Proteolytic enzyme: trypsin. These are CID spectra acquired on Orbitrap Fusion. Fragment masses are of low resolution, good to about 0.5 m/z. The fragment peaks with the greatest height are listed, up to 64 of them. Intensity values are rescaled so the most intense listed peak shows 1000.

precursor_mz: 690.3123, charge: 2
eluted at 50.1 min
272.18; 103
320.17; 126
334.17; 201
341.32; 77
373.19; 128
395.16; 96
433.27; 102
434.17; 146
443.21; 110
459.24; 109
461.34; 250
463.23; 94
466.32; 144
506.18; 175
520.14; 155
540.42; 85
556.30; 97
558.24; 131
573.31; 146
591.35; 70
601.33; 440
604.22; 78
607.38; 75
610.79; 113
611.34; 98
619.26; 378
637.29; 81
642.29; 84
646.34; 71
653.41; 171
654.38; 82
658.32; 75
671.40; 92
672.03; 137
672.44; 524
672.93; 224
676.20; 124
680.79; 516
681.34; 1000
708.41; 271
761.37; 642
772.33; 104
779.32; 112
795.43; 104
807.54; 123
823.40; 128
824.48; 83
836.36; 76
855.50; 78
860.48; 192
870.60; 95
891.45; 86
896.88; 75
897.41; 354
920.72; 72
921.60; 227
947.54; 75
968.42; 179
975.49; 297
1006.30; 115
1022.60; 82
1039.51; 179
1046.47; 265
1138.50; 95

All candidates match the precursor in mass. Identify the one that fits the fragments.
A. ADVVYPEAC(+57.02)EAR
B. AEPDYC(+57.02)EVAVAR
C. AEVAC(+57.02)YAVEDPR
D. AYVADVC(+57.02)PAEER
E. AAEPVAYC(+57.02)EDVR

D fits best. For the b and y ions, the match counts are 1 for A, 1 for B, 3 for C, 13 for D and 4 for E.

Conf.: almost certain
Fragment ions: 433.27 [y3], 601.33 [y5], 761.37 [y6], 860.48 [y7], 975.49 [y8], 1046.47 [y9], 573.31 [y10 2+], 334.17 [b3], 520.14 [b5], 619.26 [b6], 779.32 [b7], 947.54 [b9], 591.35 [a6], 681.34 [parent-H2O 2+]